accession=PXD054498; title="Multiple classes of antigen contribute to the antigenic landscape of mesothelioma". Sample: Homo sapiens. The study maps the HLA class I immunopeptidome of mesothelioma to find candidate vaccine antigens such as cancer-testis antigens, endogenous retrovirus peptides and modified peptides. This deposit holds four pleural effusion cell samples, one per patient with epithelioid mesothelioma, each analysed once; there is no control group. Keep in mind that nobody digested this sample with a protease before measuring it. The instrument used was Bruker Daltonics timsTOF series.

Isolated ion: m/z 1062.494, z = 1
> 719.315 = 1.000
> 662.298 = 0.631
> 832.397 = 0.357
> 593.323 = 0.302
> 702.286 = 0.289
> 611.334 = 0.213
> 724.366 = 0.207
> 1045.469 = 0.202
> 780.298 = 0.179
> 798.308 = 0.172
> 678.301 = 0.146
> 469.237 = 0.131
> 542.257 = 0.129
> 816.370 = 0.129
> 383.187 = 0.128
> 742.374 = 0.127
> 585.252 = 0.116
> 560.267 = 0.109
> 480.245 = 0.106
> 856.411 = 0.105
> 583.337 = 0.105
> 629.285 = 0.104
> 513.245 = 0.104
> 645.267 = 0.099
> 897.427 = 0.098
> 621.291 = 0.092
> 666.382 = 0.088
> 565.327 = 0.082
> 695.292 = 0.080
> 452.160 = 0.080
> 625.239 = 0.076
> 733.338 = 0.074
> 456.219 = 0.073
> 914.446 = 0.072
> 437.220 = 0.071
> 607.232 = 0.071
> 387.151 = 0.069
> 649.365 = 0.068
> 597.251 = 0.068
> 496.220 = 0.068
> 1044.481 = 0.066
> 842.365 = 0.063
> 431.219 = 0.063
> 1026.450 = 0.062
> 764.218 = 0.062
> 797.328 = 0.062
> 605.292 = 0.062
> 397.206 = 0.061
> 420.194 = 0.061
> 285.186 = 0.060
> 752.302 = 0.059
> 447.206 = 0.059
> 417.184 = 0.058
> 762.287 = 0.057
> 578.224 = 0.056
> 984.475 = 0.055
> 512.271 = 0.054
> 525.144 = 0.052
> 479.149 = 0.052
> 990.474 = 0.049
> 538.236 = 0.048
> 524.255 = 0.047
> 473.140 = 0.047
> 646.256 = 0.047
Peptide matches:
- ETIGPLMNGM: 99%
Chemical formula: C44H75N11O15S2
Cleavages seen: 6 of 9
From protein: DnaJ homolog subfamily C member 13 (DNAJC13, O75165)
Protein positions: 2090-2099
Taxon: Homo sapiens
Order not shown by the fragments: E1-T2, P5-L6, G9-M10
Labelled peaks:
452.16 → y4
456.22 → int(PLMN)
480.25 → b5-H2O
513.25 → int(PLMNG)
583.34 → a6
593.32 → b6-H2O
611.33 → b6
645.27 → y6-NH3
662.30 → y6
702.29 → y7-NH3
719.32 → y7
724.37 → b7-H2O
742.37 → b7
832.40 → y8
856.41 → b8
1044.48 → parent-H2O
1045.47 → parent-NH3